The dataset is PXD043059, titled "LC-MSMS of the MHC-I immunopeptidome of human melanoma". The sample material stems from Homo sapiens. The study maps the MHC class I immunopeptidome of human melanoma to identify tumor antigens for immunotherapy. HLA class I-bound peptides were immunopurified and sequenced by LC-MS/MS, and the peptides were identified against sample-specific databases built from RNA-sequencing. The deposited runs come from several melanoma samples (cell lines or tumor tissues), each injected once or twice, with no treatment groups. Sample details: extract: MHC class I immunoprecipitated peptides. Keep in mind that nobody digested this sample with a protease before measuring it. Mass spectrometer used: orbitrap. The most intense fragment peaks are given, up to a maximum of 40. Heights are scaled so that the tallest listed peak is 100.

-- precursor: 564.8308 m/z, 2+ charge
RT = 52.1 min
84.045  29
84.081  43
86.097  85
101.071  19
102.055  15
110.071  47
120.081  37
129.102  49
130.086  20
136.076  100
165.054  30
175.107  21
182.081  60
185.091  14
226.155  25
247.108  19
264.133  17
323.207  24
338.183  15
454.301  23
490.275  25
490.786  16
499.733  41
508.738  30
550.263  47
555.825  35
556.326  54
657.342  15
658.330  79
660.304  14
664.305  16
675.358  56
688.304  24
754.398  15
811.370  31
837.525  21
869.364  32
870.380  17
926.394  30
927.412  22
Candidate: QYLRNPPKL
Match probability: 90%
Mods: none
Calculated mass: 1127.6451 Da
Error: +1.7 ppm
Bonds covered: 2 of 8
Protein match: SHC-transforming protein 1 (SHC1, P29353)
Location: 314-322
Organism: Homo sapiens
Residues the ladder does not order: Q1-Y2, L3-N5, P6-L9
Explained peaks: immonium Q-NH3 (84.045) | immonium K-NH3 (84.081) | immonium L/I (86.097) | a1 (101.071) | immonium Y (136.076) | int PK (226.155) | a2 (264.133) | int PPK (323.207) | b5++ (338.183) | y4 (454.301) | b8-H2O++ (490.275) | prec-H2O++ (555.825) | prec-NH3++ (556.326) | b5-H2O (657.342) | b5-NH3 (658.330) | b5 (675.358) | b6-H2O (754.398) | y7 (837.525)